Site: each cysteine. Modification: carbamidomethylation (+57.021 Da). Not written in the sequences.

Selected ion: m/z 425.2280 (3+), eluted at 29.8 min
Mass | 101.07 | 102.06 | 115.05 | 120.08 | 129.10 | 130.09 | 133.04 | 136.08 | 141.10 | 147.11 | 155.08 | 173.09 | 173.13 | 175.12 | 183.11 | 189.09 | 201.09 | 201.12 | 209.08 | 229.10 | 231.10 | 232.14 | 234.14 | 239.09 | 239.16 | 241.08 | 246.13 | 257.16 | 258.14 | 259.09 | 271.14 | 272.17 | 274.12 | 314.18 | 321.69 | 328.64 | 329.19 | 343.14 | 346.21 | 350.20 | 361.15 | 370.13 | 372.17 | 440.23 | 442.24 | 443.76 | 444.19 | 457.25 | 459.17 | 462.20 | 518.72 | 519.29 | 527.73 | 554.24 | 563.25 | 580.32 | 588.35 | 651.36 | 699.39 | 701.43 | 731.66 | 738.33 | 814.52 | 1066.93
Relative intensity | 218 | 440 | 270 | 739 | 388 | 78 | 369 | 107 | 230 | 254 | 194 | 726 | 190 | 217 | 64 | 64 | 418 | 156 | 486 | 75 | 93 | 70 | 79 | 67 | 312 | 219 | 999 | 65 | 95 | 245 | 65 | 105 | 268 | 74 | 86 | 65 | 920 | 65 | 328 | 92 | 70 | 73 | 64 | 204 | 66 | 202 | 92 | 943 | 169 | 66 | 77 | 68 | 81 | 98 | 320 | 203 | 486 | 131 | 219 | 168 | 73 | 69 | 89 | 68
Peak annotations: {"246.13": "a2", "457.25": "y4", "329.19": "y3", "133.04": "a1", "274.12": "b2", "699.39": "y5", "101.07": "imm. Q", "175.12": "y1", "440.23": "y4-NH3", "272.17": "y2", "350.20": "y5++", "444.19": "b4-H2O", "361.15": "b3", "462.20": "b4", "343.14": "b3-H2O"}
Suggested sequence: CLSTLK[+114.0429]QGPR
Probability: 99%
PTMs: a diglycine remnant of ubiquitin on K6; Molecular formula: C52H92N18O17S; Intensity explained: 34%; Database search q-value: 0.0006; Protein: C-C motif chemokine 6 (Ccl6, P27784); Location: 100-109; Organism: Mus musculus; Order not shown by the fragments: C1-L2

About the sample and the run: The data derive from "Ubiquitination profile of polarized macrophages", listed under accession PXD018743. organism=Mus musculus. The sample: material: macrophages; treatment: lipopolysaccharide; extract: K-ε-GG ubiquitin remnant peptide enrichment. Proteins were digested with trypsin. Instrument used: Q Exactive. Fragmentation used: HCD.